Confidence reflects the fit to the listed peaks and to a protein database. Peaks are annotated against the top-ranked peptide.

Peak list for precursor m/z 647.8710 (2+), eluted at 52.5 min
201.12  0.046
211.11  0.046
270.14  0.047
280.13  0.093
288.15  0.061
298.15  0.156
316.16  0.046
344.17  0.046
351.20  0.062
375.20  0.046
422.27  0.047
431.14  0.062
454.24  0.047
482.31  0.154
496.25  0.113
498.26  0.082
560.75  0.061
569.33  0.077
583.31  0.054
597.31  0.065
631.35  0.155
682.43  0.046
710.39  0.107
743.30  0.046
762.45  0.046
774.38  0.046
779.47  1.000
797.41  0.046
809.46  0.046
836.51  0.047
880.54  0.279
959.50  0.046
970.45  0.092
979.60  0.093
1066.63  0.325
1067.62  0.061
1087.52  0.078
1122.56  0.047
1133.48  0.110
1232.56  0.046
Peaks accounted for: a2 (201.12) | b2-H2O (211.11) | a3 (288.15) | y4 (482.31) | b5-H2O (498.26) | y6 (682.43) | y7-NH3 (762.45) | y7 (779.47) | y8 (880.54) | y9 (979.60) | y10 (1066.63)
Potential peptides:
1. EVSVTPLSPPIR (99%)
PTMs: none; Calculated mass: 1293.7293 Da; Precursor error: -1.4 ppm; Measured neutral mass: 1293.727 Da; Order taken from the database: E1-V2, L7-S8, P9-R12

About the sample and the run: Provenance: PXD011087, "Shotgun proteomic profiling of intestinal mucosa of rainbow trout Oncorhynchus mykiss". Sample from Oncorhynchus mykiss. Experimental condition: material: posterior intestinal mucosa; treatment: Yersinia ruckeri biotype 2 (A7959-11) bath exposure; time: 3 days post exposure; extract: FASP tryptic digest. Protein cleavage by trypsin. The experiment used TripleTOF 5600 as its mass spectrometer.